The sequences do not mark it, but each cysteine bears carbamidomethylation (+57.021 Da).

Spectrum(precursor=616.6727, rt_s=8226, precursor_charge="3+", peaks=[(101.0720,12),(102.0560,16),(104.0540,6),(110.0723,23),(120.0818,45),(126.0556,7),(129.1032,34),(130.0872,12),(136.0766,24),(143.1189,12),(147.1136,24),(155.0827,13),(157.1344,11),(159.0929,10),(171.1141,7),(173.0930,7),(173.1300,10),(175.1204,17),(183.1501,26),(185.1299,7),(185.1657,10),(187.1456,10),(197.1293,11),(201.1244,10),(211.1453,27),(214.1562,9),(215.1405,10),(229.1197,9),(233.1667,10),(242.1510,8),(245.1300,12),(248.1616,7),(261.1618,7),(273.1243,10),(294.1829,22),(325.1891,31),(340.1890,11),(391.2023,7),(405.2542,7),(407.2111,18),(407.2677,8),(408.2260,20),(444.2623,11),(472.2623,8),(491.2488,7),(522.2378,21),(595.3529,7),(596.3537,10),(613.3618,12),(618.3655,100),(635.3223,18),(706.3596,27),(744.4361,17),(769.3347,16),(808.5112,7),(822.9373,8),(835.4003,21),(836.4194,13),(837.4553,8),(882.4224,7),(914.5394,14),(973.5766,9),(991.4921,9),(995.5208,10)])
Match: KYLPLELGVEAIDTMR
How sure: 99%
Mods: none
Precursor error: +5.4 ppm
Matched intensity: 25%
Bonds covered: 10 of 15
Neutral mass: 1846.996 Da
Peak annotations:
175.1204 → y1
407.2111 → y3
522.2378 → y4
635.3223 → y5
706.3596 → y6
835.4003 → y7
991.4921 → y9
405.2542 → b3
744.4361 → b6
914.5394 → b8
837.4553 → b15²⁺
340.1890 → PLE internal
102.0560 → immonium E
104.0540 → immonium M
136.0766 → immonium Y

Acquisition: The sample was sourced from Candida albicans. The study examines how loss of the main mitochondrial RNA-degrading complex (mtEXO) changes the mitochondrial proteome of Candida albicans. Proteins from mitochondria isolated from mutant and control strains were compared by LC-MS/MS. The sample: material: isolated mitochondria; extract: FASP trypsin digest. Proteolytic enzyme: trypsin. Note that the data were acquired on LTQ Orbitrap Elite with HCD fragmentation.